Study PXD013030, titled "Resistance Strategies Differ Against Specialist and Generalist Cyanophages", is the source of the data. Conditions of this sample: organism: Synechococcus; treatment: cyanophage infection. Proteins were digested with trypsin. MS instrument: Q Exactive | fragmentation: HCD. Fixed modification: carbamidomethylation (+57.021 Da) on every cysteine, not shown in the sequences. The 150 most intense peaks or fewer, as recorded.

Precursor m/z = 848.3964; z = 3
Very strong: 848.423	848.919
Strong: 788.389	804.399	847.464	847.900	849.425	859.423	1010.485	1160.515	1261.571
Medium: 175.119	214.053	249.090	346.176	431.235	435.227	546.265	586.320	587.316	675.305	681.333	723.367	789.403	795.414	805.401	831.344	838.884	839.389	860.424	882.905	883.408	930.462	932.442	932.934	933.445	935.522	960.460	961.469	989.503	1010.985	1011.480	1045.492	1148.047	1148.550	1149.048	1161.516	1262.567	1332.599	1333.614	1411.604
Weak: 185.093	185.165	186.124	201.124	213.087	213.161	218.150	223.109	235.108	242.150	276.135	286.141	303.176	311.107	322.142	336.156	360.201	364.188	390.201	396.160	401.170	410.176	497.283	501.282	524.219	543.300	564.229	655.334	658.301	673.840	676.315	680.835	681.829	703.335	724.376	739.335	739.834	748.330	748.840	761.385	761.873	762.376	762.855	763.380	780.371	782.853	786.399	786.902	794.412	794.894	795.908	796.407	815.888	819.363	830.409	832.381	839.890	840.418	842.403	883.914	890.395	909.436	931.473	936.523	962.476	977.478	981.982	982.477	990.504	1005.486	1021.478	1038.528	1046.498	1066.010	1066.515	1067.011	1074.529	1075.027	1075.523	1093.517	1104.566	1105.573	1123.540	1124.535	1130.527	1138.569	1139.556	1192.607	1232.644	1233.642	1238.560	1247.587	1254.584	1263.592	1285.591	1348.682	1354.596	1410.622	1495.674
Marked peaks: 175.119 y1, 804.399 y7, 989.503 y9, 1247.587 y11, 673.840 y12^2+, 832.381 y15^2+, 882.905 y16^2+, 932.442 y17^2+, 981.982 y18^2+, 1010.485 y19^2+, 1148.047 y21^2+, 249.090 b2, 396.160 b3, 524.219 b4, 786.399 y7-H2O, 1066.010 y20-NH3^2+, 185.093 b2-CH4SO, 842.403 parent-H2O^3+, 805.401 y7 isotope, 883.408 y16^2+ isotope, 883.914 y16^2+ 2nd isotope, 982.477 y18^2+ isotope, 990.504 y9 isotope, 1010.985 y19^2+ isotope, 1011.480 y19^2+ 2nd isotope, 1066.515 y20-NH3^2+ isotope, 1067.011 y20-NH3^2+ 2nd isotope, 1148.550 y21^2+ isotope, 1149.048 y21^2+ 2nd isotope
ID: TM(+15.99)FQGVVTSDDVEEGKPSPQGYR
Assignment confidence: confident
Could also be: none close
Mods: oxidation on M2
Formula: C108H167N29O40S
Calculated mass: 2542.1646 Da
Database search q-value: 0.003